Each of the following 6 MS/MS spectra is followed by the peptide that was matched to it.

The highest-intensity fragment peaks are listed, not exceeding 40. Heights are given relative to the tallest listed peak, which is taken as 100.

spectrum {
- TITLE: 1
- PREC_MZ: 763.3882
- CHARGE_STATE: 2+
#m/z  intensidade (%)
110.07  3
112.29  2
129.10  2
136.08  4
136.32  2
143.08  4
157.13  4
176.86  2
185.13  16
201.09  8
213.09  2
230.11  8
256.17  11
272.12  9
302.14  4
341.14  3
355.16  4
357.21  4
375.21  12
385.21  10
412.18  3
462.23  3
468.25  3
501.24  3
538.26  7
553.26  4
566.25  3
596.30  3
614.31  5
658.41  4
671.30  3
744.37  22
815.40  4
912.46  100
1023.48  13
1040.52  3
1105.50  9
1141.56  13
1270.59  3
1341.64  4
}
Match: LAAETQPAPNASPMK, firm, 99%
Annotated peaks:
y3: 375.21
y4: 462.23
y7: 744.37
y8: 815.40
y9: 912.46
y10: 1040.52
y11: 1141.56
y12: 1270.59
y13: 1341.64
b2: 185.13
b3: 256.17
b4: 385.21
b6: 614.31
y1-18: 129.10
y10-17: 1023.48
b5-18: 468.25
b6-18: 596.30
a2: 157.13
a4: 357.21
int(AA): 143.08
int(AE): 201.09
int(TQ): 230.11
int(AAE): 272.12
int(AET): 302.14
int(PAPNAS): 538.26

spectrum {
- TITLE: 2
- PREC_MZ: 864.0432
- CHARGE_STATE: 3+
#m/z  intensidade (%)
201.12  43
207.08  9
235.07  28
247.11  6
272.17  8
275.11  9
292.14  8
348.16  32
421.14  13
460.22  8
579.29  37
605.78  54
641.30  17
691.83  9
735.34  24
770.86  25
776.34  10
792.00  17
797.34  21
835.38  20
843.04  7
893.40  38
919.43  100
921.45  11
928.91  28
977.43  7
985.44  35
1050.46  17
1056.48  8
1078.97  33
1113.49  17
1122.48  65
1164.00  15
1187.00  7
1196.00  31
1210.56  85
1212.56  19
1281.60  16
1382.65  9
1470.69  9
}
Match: TVM[Oxidation]SGENADEASTAPGHPQDGSYPR, firm, 99%
Annotated peaks:
y2: 272.17
y5: 579.29
y8: 919.43
y8^2+: 460.22
y9: 1056.48
y11: 1210.56
y11^2+: 605.78
y12: 1281.60
y12^2+: 641.30
y13: 1382.65
y13^2+: 691.83
y14^2+: 735.34
y15^2+: 770.86
y16^2+: 835.38
y19^2+: 985.44
y23^3+: 797.34
b2: 201.12
b3: 348.16
int(M[Oxidation]S-28): 207.08
int(M[Oxidation]S): 235.07
int(VM[Oxidation]): 247.11
int(PGH): 292.14
int(M[Oxidation]SGE): 421.14

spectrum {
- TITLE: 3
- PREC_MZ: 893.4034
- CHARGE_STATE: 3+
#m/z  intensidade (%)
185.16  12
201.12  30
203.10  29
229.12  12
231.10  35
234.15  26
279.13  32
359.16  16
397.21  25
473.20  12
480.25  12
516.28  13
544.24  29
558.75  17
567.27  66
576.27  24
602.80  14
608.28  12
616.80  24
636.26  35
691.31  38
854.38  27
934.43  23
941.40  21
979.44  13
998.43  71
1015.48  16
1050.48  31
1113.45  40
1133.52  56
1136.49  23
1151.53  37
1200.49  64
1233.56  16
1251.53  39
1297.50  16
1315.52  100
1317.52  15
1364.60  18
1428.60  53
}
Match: TEQNYKNTATVLDSDGSYFM[Oxidation]YSK, firm, 99%
Annotated peaks:
y2: 234.15
y3: 397.21
y4: 544.24
y5: 691.31
y6: 854.38
y7: 941.40
y8: 998.43
y9: 1113.45
y10: 1200.49
y11: 1315.52
y12: 1428.60
b2: 231.10
b3: 359.16
b4: 473.20
b5: 636.26
b8: 979.44
b9: 1050.48
b10: 1151.53
b10^2+: 576.27
y4-64: 480.25
y8-64: 934.43
y10-64: 1136.49
y11-18: 1297.50
y12-64: 1364.60
b10-18: 1133.52
b10-18^2+: 567.27
b11-17: 1233.56
b11-18^2+: 616.80
a2: 203.10
int(TV): 201.12
int(LD): 229.12

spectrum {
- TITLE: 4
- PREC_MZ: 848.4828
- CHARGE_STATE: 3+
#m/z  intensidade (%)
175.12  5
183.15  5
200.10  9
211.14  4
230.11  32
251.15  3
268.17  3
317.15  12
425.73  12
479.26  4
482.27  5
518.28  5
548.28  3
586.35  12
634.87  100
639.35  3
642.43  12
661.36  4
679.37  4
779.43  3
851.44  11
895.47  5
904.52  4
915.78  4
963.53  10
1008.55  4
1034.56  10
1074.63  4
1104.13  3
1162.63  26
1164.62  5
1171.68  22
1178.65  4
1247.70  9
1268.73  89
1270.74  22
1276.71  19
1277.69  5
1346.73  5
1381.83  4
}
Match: HLDLSINGLAQLPPGLFDGLLALR, firm, 99%
Annotated peaks:
y1: 175.12
y6: 642.43
y8: 904.52
y10: 1074.63
y11: 1171.68
y11^2+: 586.35
y12: 1268.73
y12^2+: 634.87
y13: 1381.83
b2: 251.15
b4: 479.26
b6: 679.37
b8^2+: 425.73
b9: 963.53
b9^2+: 482.27
b10: 1034.56
b11: 1162.63
b5-18: 548.28
b6-18: 661.36
int(LP-28): 183.15
int(AQ): 200.10
int(LP): 211.14
int(PGL): 268.17

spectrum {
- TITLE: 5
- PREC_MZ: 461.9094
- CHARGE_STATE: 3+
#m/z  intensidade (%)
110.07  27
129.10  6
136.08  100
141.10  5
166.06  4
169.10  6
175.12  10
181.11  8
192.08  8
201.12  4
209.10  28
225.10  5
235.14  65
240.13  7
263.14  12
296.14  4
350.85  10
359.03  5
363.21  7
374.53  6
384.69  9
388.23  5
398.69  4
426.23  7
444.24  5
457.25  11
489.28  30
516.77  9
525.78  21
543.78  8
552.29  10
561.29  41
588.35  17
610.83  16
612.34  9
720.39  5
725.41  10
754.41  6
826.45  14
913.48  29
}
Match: YVAHSTHVTNVR, firm, 99%
Annotated peaks:
y1: 175.12
y3: 388.23
y4: 489.28
y5: 588.35
y6: 725.41
y6^2+: 363.21
y7: 826.45
y8: 913.48
y8^2+: 457.25
y9^2+: 525.78
y9^3+: 350.85
y10^2+: 561.29
y10^3+: 374.53
y11^2+: 610.83
b2: 263.14
b7^2+: 398.69
y9-18^2+: 516.77
y10-18^2+: 552.29
a2: 235.14
int(AH-28): 181.11
int(VT): 201.12
int(AH): 209.10
int(HS): 225.10
int(AHS): 296.14
imm. H: 110.07
imm. Y: 136.08

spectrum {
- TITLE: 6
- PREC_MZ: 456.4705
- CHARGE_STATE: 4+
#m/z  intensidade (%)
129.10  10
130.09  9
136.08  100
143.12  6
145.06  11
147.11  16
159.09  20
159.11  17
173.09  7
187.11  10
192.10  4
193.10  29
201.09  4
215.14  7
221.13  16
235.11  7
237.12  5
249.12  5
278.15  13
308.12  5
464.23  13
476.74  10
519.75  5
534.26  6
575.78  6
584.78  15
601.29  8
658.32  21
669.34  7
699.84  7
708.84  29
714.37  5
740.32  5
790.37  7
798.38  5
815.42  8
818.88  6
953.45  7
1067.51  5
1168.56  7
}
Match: VSGYTFTDHTIHWMK, firm, 99%
Annotated peaks:
y1: 147.11
y2: 278.15
y3: 464.23
y4: 601.29
y5: 714.37
y6: 815.42
y7^2+: 476.74
y8: 1067.51
y8^2+: 534.26
y9: 1168.56
y9^2+: 584.78
y10^2+: 658.32
y11^2+: 708.84
y12^2+: 790.37
y13^2+: 818.88
b2: 187.11
y1-18: 129.10
y1-17: 130.09
y9-18^2+: 575.78
y11-18^2+: 699.84
a2: 159.11
int(SG): 145.06
int(TI): 215.14
int(TF-28): 221.13
int(TF): 249.12
int(SGY): 308.12
imm. Y: 136.08
imm. W: 159.09

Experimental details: The sample was obtained from Mus musculus. The peptides come from proteins digested with trypsin. Acquired on Q Exactive.